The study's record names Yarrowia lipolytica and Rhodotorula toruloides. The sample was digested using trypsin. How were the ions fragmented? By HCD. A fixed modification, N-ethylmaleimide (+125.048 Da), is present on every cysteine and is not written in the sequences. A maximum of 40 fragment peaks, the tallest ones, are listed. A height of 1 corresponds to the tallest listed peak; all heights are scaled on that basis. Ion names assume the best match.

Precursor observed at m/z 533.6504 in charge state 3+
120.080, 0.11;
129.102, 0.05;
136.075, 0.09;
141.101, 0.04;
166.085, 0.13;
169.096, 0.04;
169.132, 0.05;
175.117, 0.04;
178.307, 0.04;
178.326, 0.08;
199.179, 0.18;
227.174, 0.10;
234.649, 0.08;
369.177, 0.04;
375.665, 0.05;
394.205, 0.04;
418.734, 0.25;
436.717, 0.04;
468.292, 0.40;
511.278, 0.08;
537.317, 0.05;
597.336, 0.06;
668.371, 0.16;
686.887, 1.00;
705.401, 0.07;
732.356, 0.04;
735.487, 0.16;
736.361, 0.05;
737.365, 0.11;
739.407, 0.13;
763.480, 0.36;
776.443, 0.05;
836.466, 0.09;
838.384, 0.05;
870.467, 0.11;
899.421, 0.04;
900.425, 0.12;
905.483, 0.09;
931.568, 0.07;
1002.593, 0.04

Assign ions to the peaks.
686.887: y13++ | 468.292: y4 | 763.480: b7 | 418.734: y8++ | 199.179: a2 | 668.371: y6 | 735.487: a7 | 739.407: y7 | 227.174: b2 | 836.466: y8 | 234.649: y4++ | 931.568: b9 | 597.336: y5 | 369.177: internal-PAAE | 169.096: internal-PA | 141.101: internal-PA-CO | 175.117: y1

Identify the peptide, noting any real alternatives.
{"ILPRPSVPAAEPPVR": "near certain"}